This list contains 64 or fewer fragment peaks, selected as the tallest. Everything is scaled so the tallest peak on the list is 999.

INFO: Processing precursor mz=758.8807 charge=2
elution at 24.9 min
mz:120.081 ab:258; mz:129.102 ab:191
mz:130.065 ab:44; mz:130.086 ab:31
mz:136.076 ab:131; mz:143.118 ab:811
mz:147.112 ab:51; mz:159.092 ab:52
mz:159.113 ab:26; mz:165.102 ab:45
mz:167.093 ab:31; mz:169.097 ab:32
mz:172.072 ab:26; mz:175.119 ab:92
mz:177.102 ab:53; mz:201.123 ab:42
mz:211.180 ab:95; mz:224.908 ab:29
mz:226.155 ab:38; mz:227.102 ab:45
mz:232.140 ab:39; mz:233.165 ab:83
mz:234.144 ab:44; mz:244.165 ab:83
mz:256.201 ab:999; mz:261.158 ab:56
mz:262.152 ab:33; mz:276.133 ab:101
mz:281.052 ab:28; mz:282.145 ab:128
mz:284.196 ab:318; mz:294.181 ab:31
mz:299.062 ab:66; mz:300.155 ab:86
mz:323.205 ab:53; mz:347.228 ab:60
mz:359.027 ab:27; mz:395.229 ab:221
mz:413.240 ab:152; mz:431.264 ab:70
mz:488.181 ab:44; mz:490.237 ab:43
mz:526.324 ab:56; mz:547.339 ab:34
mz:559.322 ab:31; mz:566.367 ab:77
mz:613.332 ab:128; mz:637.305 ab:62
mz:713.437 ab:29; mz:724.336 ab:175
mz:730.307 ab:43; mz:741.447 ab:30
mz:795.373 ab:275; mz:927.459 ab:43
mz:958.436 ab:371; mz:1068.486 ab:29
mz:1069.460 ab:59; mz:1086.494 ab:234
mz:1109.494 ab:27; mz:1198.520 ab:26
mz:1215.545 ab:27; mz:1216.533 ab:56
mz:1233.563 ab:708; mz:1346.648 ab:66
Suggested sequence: (cam)-LIFQYASFNNSR, 0.80; or none of these, 0.20
Fragment matches:
mz:120.081 ab:258 "F immonium"; mz:129.102 ab:191 "n/a"
mz:130.065 ab:44 "n/a"; mz:130.086 ab:31 "n/a"
mz:136.076 ab:131 "Y immonium"; mz:143.118 ab:811 "a_1"
mz:147.112 ab:51 "n/a"; mz:159.092 ab:52 "n/a"
mz:159.113 ab:26 "n/a"; mz:165.102 ab:45 "n/a"
mz:167.093 ab:31 "n/a"; mz:169.097 ab:32 "n/a"
mz:172.072 ab:26 "n/a"; mz:175.119 ab:92 "y_1"
mz:177.102 ab:53 "n/a"; mz:201.123 ab:42 "n/a"
mz:211.180 ab:95 "n/a"; mz:224.908 ab:29 "n/a"
mz:226.155 ab:38 "n/a"; mz:227.102 ab:45 "n/a"
mz:232.140 ab:39 "n/a"; mz:233.165 ab:83 "IF-CO internal"
mz:234.144 ab:44 "n/a"; mz:244.165 ab:83 "n/a"
mz:256.201 ab:999 "a_2"; mz:261.158 ab:56 "IF internal"
mz:262.152 ab:33 "y_2"; mz:276.133 ab:101 "FQ internal"
mz:281.052 ab:28 "n/a"; mz:282.145 ab:128 "n/a"
mz:284.196 ab:318 "b_2"; mz:294.181 ab:31 "n/a"
mz:299.062 ab:66 "n/a"; mz:300.155 ab:86 "n/a"
mz:323.205 ab:53 "n/a"; mz:347.228 ab:60 "n/a"
mz:359.027 ab:27 "n/a"; mz:395.229 ab:221 "n/a"
mz:413.240 ab:152 "n/a"; mz:431.264 ab:70 "b_3"
mz:488.181 ab:44 "n/a"; mz:490.237 ab:43 "y_4"
mz:526.324 ab:56 "n/a"; mz:547.339 ab:34 "n/a"
mz:559.322 ab:31 "b_4"; mz:566.367 ab:77 "n/a"
mz:613.332 ab:128 "n/a"; mz:637.305 ab:62 "y_5"
mz:713.437 ab:29 "n/a"; mz:724.336 ab:175 "y_6"
mz:730.307 ab:43 "n/a"; mz:741.447 ab:30 "n/a"
mz:795.373 ab:275 "y_7"; mz:927.459 ab:43 "n/a"
mz:958.436 ab:371 "y_8"; mz:1068.486 ab:29 "y_9-H2O"
mz:1069.460 ab:59 "y_9-NH3"; mz:1086.494 ab:234 "y_9"
mz:1109.494 ab:27 "n/a"; mz:1198.520 ab:26 "n/a"
mz:1215.545 ab:27 "y_10-H2O"; mz:1216.533 ab:56 "y_10-NH3"
mz:1233.563 ab:708 "y_10"; mz:1346.648 ab:66 "y_11"

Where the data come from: The biological material was derived from Arabidopsis thaliana. Sample details: material: anthers; time: flower stage 12-15; extract: immunoprecipitate. The peptides result from digestion with trypsin. Peptides were fragmented with HCD and the spectra were recorded on LTQ.